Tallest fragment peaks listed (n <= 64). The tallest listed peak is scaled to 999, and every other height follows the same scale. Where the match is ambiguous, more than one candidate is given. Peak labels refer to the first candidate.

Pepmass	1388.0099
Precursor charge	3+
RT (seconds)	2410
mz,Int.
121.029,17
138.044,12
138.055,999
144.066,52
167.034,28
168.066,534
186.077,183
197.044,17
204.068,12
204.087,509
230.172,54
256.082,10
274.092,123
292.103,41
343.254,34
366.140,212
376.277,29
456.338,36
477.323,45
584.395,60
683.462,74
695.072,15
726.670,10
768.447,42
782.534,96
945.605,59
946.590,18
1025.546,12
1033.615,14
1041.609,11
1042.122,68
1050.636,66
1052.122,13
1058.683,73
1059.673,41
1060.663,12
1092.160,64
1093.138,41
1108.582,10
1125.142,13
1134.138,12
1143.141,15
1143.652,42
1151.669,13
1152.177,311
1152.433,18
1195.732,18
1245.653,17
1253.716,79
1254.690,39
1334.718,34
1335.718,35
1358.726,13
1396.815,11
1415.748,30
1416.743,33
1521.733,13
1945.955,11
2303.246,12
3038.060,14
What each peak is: 376.277 [y1], 477.323 [y2], 343.254 [b1], 456.338 [b2], 584.395 [b3], 683.462 [b4], 782.534 [b5], 945.605 [b6], 1058.683 [b7], 1195.732 [b8], 1396.815 [b10], 1025.546 [y7-17], 138.055 [ox HexNAc fragment], 144.066 [ox HexNAc fragment], 168.066 [ox HexNAc-2H2O], 186.077 [ox HexNAc-H2O], 204.087 [ox HexNAc], 366.140 [ox HexHexNAc], 768.447 [Y1^3], 1050.636 [Y0^2], 1152.177 [Y1^2], 1253.716 [Y2^2], 1415.748 [Y4^2], 230.172 [tag ion]
Sequences that fit:
* (+229.16)-LLQVVYLHSNNITK(+229.16) carrying about 2061 Da of N-glycan of unsettled composition, taking the precursor as the M+1 isotope peak (confidence 0.90)

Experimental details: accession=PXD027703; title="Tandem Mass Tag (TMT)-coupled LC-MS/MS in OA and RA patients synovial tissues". Sample from Homo sapiens. Sample conditions: run type: fraction series; material: synovial tissue; mixed groups: rheumatoid arthritis pools and osteoarthritis pools; extract: high pH reversed-phase peptide fraction. Enzyme used for proteolysis: trypsin. Peptides were fragmented with HCD and the spectra were recorded on Q Exactive.